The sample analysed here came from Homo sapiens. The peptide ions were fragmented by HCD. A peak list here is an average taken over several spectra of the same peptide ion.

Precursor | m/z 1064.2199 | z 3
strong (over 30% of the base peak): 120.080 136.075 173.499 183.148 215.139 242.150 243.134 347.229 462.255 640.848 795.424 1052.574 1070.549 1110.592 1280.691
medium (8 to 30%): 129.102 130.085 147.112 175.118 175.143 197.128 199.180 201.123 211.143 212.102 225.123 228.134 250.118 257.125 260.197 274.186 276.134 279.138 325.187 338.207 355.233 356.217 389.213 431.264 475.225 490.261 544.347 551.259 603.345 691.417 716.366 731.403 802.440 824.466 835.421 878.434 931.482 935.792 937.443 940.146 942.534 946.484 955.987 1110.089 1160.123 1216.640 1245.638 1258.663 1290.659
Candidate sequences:
  ELLQQM[Oxidation]NVDTRPINLEPIFQGYIDSLK, probable
Modifications: oxidation on M6; Elemental formula: C142H228N36O45S; Explained intensity: 66%; Order taken from the database: E1-L2, Q4-M6, N7-V8, T10-E16, P17-I18, F19-Q20, G21-I23
Assigned peaks:
* 147.11 = y1
* 260.20 = y2
* 347.23 = y3
* 462.26 = y4
* 795.42 = y7
* 1070.55 = y9
* 1280.69 = y11
* 640.85 = y11++
* 1052.57 = y18++
* 1110.09 = y19++
* 1216.64 = y21++
* 243.13 = b2
* 356.22 = b3
* 955.99 = b16++
* 129.10 = y1-H2O
* 130.09 = y1-NH3
* 389.21 = y7-H2O++
* 225.12 = b2-H2O
* 338.21 = b3-H2O
* 215.14 = a2
* 183.15 = internal-PI-CO
* 201.12 = internal-SL
* 211.14 = internal-PI
* 228.13 = internal-IN
* 242.15 = internal-LQ
* 257.13 = internal-QQ
* 276.13 = internal-FQ
* 325.19 = internal-PIN
* 355.23 = internal-LLQ
* 120.08 = immonium F
* 136.08 = immonium Y
* 1110.59 = y19++ isotope